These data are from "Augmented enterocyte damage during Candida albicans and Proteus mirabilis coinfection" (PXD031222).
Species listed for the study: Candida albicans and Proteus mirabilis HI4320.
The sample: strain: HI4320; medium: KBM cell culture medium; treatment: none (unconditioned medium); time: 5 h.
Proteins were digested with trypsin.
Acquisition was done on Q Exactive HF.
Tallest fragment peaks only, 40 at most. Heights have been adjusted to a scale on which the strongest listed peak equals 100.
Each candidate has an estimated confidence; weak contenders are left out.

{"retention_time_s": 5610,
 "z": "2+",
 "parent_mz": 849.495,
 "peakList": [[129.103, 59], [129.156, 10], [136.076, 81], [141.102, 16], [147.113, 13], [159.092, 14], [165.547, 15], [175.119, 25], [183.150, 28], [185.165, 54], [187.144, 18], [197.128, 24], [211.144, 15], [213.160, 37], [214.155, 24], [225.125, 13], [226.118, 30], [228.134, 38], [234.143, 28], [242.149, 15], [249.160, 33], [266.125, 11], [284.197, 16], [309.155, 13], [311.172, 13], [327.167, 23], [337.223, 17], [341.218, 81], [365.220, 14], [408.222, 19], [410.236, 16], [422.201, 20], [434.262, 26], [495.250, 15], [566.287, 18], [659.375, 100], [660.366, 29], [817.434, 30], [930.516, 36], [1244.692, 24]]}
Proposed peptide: LVQLGGTVLGTPQTVSK, probability 99%
Modified residues: none
Chemical formula: C75H132N20O24
Calculated monoisotopic mass: 1696.9723 Da
Matched intensity: 51%
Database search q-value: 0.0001
Protein match: DNA protection during starvation protein (dps, B4ESX1)
Protein positions: 84-100
Precursor neutral mass: 1696.975 Da
Stretches of unproven order: L1-V2, G5-V8, G10-T11, P12-Q13, T14-V15
Peak annotations:
| m/z | ion |
|---|---|
| 129.10 | y1-H2O |
| 147.11 | y1 |
| 185.17 | a2 |
| 213.16 | b2 |
| 228.13 | internal LGG |
| 234.14 | y2 |
| 309.16 | internal TPQ-H2O |
| 327.17 | internal TPQ |
| 341.22 | b3 |
| 434.26 | y4 |
| 659.38 | y6 |
| 817.43 | y8 |
| 930.52 | y9 |
| 1244.69 | y13 |